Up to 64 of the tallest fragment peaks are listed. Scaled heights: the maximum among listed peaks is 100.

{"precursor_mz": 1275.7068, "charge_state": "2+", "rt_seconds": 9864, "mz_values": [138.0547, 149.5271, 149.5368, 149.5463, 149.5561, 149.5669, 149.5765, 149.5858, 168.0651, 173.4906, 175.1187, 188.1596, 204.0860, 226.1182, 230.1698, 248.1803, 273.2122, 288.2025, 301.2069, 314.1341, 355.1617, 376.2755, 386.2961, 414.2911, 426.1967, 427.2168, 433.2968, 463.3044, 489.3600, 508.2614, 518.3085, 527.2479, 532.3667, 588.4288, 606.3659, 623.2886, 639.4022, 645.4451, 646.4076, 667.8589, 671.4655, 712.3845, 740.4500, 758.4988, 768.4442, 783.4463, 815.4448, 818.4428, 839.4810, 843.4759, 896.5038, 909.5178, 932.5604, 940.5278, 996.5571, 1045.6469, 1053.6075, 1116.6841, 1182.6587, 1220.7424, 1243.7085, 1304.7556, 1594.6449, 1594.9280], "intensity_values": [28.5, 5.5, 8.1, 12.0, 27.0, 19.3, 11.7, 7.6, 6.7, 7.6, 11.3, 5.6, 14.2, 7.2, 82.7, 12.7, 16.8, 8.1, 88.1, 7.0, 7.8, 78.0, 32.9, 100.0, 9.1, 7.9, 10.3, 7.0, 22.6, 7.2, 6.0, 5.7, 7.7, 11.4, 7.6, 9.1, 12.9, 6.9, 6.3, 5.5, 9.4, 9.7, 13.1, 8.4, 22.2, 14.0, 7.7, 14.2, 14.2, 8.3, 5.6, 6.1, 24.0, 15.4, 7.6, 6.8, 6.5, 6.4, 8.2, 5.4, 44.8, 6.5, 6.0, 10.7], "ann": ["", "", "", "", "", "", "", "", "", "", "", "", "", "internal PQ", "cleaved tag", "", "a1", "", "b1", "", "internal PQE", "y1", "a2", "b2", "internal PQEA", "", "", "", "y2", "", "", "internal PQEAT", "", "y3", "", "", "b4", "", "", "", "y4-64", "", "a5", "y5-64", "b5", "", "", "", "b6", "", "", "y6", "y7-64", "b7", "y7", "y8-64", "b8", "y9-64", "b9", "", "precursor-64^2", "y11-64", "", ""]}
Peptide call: (tmt)-ALPQEATIESTAISSSM(ox)VIK(tmt) (0.99)
Modified residues: a TMT 6/10/11-plex tag on the N-terminus, oxidation on M17 and a TMT 6/10/11-plex tag on K20; Molecular formula: C105[13C]8H194N24[15N]2O37S; Calculated monoisotopic mass: 2549.4028 Da; Error: -1.5 ppm; Bond coverage: 13 of 19; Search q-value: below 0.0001; Precursor neutral mass: 2549.399 Da

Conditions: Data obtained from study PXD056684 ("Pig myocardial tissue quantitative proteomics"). The sample under study is from Sus scrofa domesticus. Myocardial proteins were digested with trypsin on 30K filters and labelled with TMT10plex. Peptides were separated on a 50 cm C18 nano-column with a 300 min gradient and analysed on an Orbitrap Fusion by DDA with HCD fragmentation. Recorded for this sample: strain: Large White; material: myocardial tissue. Digestion protease: trypsin. The fragmentation method was HCD, and the measurements were made on Orbitrap Fusion.